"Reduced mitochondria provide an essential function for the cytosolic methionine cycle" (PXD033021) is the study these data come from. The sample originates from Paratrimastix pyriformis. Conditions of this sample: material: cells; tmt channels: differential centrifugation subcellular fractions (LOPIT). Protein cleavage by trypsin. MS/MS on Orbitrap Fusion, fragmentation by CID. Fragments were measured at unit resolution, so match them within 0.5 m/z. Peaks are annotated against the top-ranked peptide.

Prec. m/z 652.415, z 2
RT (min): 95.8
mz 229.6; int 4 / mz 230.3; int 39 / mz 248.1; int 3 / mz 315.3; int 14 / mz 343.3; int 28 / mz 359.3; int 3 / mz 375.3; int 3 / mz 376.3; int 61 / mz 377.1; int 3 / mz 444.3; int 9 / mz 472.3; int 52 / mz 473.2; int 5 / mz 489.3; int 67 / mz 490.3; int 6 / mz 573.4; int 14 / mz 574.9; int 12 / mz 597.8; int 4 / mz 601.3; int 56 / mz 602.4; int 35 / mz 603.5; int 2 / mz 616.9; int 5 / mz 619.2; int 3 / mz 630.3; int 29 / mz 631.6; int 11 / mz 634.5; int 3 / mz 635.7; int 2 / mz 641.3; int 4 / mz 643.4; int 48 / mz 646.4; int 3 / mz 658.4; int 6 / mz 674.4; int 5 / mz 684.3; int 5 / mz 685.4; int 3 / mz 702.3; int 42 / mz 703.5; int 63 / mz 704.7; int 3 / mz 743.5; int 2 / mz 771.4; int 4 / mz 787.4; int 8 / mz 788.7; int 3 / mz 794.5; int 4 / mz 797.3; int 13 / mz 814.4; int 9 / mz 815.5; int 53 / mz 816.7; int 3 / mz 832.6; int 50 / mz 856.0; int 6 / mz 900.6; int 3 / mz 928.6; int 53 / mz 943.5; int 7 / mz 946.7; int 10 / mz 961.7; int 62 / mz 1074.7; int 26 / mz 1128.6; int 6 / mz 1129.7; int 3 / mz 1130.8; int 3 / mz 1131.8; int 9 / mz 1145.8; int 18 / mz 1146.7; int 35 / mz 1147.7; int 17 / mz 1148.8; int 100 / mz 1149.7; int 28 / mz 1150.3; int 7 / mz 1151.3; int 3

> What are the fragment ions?
376.3 -> y1 | 489.3 -> y2 | 703.5 -> y4 | 832.6 -> y5 | 961.7 -> y6 | 343.3 -> b1 | 472.3 -> b2 | 601.3 -> b3 | 702.3 -> b4 | 815.5 -> b5 | 928.6 -> b6 | 359.3 -> y1-NH3 | 814.4 -> y5-H2O | 943.5 -> y6-H2O | 684.3 -> b4-H2O | 797.3 -> b5-H2O | 315.3 -> a1 | 444.3 -> a2 | 573.4 -> a3 | 674.4 -> a4 | 787.4 -> a5 | 900.6 -> a6 | 643.4 -> prec-H2O 2+ | 377.1 -> y1 isotope | 473.2 -> b2 isotope | 490.3 -> y2 isotope

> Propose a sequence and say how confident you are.
[+229.1629]-LEETIIK[+229.1629]
Estimated probability: 99%